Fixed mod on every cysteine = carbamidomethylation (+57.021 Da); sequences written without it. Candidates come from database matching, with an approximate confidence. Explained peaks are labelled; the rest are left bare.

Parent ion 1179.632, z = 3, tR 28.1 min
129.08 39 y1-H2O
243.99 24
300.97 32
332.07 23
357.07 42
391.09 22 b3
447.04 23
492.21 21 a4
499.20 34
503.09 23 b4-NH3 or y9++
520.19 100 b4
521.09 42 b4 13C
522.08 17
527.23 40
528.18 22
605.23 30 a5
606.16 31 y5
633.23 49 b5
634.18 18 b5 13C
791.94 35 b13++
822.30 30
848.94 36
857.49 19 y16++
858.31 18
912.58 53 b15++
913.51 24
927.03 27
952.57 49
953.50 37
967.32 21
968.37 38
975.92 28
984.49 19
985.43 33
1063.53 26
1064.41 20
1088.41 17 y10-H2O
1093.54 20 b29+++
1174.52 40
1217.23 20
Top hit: YLNEIKPPVIHYDLKPGNILLTEGNVCGEIK
Posterior probability: 0.90
PTMs: only the fixed ones
Formula: C161H258N40O47S
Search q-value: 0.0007
Neutral mass: 3535.874 Da
Residues the ladder does not order: Y1-N3, K6-D13, L14-K15, P16-V26, C27-E29, I30-K31

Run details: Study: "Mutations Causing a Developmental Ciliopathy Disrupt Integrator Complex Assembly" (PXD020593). The study covers Drosophila melanogaster and Homo sapiens. The peptides result from digestion with trypsin. Mass spectrometer: Orbitrap Fusion. The fragment scans are low resolution (about ±0.5 m/z).